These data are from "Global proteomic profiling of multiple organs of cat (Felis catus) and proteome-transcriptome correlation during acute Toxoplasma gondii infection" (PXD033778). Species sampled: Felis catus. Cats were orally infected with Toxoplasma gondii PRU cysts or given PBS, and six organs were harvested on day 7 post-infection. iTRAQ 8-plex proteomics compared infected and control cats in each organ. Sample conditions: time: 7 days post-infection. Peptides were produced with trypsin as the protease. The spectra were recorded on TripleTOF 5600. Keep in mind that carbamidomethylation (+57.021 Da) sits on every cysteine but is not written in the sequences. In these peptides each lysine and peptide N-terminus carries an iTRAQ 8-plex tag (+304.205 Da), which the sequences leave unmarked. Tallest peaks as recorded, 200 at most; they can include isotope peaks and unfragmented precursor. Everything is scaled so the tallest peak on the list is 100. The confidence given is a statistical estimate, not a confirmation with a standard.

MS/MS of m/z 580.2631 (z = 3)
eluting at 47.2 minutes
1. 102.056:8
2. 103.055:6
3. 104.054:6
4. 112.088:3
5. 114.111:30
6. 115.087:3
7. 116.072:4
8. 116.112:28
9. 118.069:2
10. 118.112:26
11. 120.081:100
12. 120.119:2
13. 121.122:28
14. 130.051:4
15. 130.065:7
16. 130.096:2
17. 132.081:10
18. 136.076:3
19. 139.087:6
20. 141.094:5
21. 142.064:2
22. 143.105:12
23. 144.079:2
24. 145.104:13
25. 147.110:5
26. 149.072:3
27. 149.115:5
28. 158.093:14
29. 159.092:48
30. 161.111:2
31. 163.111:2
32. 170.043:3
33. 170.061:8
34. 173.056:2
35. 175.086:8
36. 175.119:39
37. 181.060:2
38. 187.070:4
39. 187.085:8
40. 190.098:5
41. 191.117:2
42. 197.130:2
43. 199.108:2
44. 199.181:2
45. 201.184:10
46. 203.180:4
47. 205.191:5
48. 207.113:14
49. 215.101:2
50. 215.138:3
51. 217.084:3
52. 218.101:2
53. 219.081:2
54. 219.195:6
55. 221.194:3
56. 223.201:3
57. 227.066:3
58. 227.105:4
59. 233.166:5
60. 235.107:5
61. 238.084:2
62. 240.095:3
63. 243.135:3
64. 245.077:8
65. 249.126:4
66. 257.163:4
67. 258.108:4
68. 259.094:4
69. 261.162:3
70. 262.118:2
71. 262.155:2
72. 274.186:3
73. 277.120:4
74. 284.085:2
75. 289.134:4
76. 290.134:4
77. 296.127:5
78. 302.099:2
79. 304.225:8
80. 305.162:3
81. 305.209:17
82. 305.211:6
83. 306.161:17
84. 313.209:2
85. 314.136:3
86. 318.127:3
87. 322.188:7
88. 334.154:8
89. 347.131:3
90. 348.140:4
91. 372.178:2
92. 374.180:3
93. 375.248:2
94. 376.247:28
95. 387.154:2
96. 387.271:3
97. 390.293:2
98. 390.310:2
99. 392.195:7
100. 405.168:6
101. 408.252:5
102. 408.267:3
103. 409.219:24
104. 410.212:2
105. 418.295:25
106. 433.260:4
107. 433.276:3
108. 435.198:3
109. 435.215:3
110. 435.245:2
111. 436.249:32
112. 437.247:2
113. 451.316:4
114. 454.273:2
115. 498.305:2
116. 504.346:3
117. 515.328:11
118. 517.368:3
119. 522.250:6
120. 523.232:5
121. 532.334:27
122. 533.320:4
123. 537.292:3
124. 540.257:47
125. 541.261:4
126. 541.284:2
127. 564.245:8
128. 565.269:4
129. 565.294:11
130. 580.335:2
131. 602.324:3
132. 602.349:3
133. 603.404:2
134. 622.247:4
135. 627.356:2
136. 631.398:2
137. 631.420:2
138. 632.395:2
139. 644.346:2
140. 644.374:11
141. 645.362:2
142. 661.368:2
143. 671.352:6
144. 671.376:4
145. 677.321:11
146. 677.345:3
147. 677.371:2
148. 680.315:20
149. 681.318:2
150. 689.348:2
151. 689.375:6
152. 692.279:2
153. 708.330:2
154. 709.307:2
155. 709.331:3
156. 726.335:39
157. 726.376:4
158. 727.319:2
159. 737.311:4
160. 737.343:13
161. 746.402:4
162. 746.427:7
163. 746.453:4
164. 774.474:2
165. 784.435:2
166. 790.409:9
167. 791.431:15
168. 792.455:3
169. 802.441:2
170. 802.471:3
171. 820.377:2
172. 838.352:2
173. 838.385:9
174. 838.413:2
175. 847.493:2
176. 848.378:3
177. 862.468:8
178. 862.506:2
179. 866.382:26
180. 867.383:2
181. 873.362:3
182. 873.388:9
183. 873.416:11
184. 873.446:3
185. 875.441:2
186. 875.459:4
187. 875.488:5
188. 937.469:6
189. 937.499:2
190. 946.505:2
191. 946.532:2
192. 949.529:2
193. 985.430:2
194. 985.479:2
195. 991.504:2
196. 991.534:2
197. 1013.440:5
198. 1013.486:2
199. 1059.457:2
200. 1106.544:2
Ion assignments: 175.12 y1, 322.19 y2, 409.22 y3, 540.26 y4, 726.34 y5, 873.42 y6, 1059.46 y8, 436.25 b1, 565.29 b2, 680.32 b3, 737.34 b4, 866.38 b5, 1013.44 b6, 158.09 y1-NH3, 305.16 y2-NH3, 392.20 y3-NH3, 522.25 y4-H2O, 523.23 y4-NH3, 262.12 y4-NH3(2+), 708.33 y5-H2O, 709.31 y5-NH3, 985.43 y7-NH3, 848.38 b5-H2O, 408.25 a1, 537.29 a2, 838.39 a5, 173.06 internal DG, 187.07 internal GE, 207.11 internal SF-CO, 219.08 internal MS, 227.07 internal ED-H2O, 235.11 internal SF, 245.08 internal ED, 277.12 internal EF, 284.09 internal EDG-H2O, 290.13 internal WM-CO, 302.10 internal EDG, 306.16 internal FW-CO, 318.13 internal WM, 334.15 internal FW, 102.06 imm(E), 104.05 imm(M), 112.09 imm(R-NH3), 159.09 imm(W), 305.21 whole tag, 114.11 tag reporter, 116.11 tag reporter, 118.11 tag reporter, 120.12 tag reporter, 121.12 tag reporter, 541.26 y4 iso1, 681.32 b3 iso1, 867.38 b5 iso1
Call: MEDGEFWMSFR (prob. 0.99)
Modified residues: only the fixed ones | Formula: C71[13C]7H111N18[15N]O22S2 | Monoisotopic mass: 1737.7798 Da | Error: -7.1 ppm | Explained intensity: 45% | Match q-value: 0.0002 | From protein: Calpain-1 catalytic subunit (IARS1, A0ABI7ZY33) | Position in protein: 415-425 | Protein's organism: Felis catus | Measured neutral mass: 1737.767 Da | Stretches of unproven order: none